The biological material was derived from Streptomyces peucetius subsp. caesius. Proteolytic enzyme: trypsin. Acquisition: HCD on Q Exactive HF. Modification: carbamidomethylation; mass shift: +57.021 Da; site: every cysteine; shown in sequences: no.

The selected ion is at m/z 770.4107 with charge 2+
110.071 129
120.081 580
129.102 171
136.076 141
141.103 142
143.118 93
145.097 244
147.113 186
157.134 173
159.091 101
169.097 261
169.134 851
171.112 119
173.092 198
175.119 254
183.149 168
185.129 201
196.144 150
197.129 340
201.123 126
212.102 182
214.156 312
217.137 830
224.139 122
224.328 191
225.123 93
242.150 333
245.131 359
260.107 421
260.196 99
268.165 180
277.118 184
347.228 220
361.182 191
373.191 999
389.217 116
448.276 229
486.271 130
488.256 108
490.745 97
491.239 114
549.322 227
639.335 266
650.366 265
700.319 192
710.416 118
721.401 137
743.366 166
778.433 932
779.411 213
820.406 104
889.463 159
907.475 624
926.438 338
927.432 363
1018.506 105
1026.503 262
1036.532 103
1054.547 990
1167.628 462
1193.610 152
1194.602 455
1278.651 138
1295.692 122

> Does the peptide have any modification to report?
No modification to report.

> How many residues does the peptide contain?
A total of 14 residues.

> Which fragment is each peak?
120.081 imm(F), 129.102 y1-H2O, 145.097 internal AT-CO, 147.113 y1, 173.092 internal AT, 201.123 internal SL, 214.156 internal QL-CO, 217.137 a2, 242.150 internal QL, 245.131 b2, 260.107 internal MQ, 260.196 y2, 277.118 internal FE, 347.228 y3, 373.191 b3, 389.217 internal QLF, 448.276 y4, 486.271 b4, 549.322 y5, 639.335 y12-H2O++, 650.366 y6, 721.401 y7, 778.433 y8, 889.463 y9-H2O, 907.475 y9, 1036.532 y10-H2O, 1054.547 y10, 1167.628 y11, 1193.610 b11, 1278.651 y12-NH3, 1295.692 y12

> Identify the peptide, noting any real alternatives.
LMQLFEGATTTSLK
Estimated probability: 99%

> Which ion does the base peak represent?
The peak at m/z 373.191 belongs to b3, i.e. the first 3 residues (LMQ), charge 1+.